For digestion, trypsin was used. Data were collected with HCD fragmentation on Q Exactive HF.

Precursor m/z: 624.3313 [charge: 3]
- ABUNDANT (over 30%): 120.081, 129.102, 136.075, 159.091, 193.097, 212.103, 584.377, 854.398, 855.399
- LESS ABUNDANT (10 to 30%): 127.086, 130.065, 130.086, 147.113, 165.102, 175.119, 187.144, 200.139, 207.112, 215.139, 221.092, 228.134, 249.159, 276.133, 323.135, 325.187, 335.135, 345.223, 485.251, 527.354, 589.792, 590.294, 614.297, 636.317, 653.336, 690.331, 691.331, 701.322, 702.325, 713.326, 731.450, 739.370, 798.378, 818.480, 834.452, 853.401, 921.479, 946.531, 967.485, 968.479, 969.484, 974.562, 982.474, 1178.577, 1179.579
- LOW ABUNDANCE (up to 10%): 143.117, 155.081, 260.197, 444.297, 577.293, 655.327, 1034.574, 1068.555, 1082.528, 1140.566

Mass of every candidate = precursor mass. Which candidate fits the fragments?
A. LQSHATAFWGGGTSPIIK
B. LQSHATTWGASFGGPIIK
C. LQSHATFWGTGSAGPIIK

Candidate B. The matched b and y ions number 4 for A, 10 for B and 5 for C.

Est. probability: 99%
Peak assignments:
| m/z | ion |
|---|---|
| 120.081 | imm F |
| 129.102 | y1-H2O |
| 130.086 | y1-NH3 |
| 147.113 | y1 |
| 159.091 | imm W |
| 187.144 | y3++ |
| 212.103 | int(GGP) |
| 260.197 | y2 |
| 325.187 | int(GGPI) |
| 527.354 | y5 |
| 584.377 | y6 |
| 731.450 | y7 |
| 739.370 | b7 |
| 818.480 | y8 |
| 946.531 | y10 |
| 982.474 | b9 |
Apparently also in the isolation window: LRDPNGPFSAC[+57.0215]HAVLGPSEYFR, 4+, precursor 623.30. Ions: y1 175.119, y3 485.251, y4 614.297, b6 653.336, y5 701.322, y6 798.378, y7 855.399, y8 968.479